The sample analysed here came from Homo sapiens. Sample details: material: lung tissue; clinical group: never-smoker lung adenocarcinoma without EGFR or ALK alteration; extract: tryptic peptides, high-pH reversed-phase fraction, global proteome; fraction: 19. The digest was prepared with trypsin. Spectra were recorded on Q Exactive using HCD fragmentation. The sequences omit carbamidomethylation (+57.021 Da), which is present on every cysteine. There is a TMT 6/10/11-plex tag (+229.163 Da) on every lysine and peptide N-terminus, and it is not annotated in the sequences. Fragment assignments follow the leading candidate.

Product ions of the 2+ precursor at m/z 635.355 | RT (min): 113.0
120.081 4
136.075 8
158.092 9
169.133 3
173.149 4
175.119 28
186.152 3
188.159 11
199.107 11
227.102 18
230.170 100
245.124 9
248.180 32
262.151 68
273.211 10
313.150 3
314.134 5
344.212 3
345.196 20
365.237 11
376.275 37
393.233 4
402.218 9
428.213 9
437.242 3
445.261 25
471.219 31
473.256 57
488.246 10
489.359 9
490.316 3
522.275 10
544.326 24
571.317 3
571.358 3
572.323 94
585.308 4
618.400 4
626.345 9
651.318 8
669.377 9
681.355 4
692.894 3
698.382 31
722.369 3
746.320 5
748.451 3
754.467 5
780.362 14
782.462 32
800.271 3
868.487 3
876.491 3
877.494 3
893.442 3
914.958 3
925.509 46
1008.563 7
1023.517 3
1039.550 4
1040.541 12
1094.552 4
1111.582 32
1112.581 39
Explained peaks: 158.092 y1-NH3 | 175.119 y1 | 199.107 internal-PE-CO | 227.102 internal-PE | 230.170 intact tag | 245.124 y2-NH3 | 262.151 y2 | 314.134 internal-PES | 345.196 b1 | 402.218 b2 | 437.242 internal-PLPE | 445.261 a3 | 471.219 y4-NH3 | 473.256 b3 | 488.246 y4 | 544.326 a4 | 572.323 b4 | 626.345 precursor-H2O++ | 669.377 b5 | 681.355 y6-NH3 | 698.382 y6 | 754.467 a6 | 782.462 b6 | 868.487 y8 | 925.509 y9 | 1008.563 b8
Top candidate: DGAVPLPESR (very strong)
Mods: only the fixed ones
Calculated mass: 1268.6928 Da
Bond coverage: 8 of 9
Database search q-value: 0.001
Source protein: BTB/POZ domain-containing adapter for CUL3-mediated RhoA degradation protein 3 (KCTD10, Q9H3F6)
Position in protein: 93-102